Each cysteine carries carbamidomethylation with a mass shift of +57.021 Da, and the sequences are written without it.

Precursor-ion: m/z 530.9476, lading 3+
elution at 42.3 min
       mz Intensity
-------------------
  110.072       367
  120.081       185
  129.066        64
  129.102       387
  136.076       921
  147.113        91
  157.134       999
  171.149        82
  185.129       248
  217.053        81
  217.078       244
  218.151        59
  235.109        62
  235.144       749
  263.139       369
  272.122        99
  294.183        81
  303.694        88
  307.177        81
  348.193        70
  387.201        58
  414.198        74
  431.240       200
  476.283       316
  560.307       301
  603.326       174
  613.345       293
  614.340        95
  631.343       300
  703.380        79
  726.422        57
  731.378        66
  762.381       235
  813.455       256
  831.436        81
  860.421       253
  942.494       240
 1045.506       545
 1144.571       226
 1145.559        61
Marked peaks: y1 at 147.113 | y2 at 294.183 | y3 at 431.240 | y5 at 603.326 | y6 at 731.378 | y7 at 860.421 | y9 at 1045.506 | y10 at 1144.571 | b2 at 185.129 | b3 at 348.193 | y1-18 at 129.102 | a2 at 157.134 | int. YV-28 at 235.144 | int. YV at 263.139 | int. VGQE at 414.198 | imm H at 110.072 | imm F at 120.081 | imm Y at 136.076
Likeliest peptide: AIYVVGQEQTAHFK
Conf.: almost certain
Molecular formula: C73H111N19O21
Monoisotopic mass: 1589.8202 Da
Precursor error: +0.5 ppm
Share of listed intensity explained: 65%
Cleavages seen: 10 of 13
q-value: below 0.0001
Source protein: Arginine--tRNA ligase (argS, Q8DRW2)
Location: 327-340

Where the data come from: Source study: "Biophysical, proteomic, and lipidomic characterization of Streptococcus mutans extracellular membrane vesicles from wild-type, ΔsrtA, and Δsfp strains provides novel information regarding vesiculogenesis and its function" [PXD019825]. The sample was taken from Streptococcus mutans serotype C. Experimental condition: material: cytoplasmic membrane; medium: Terleckyj defined medium; genotype: sfp deletion. Protease: trypsin. The mass spectrometer was Q Exactive HF.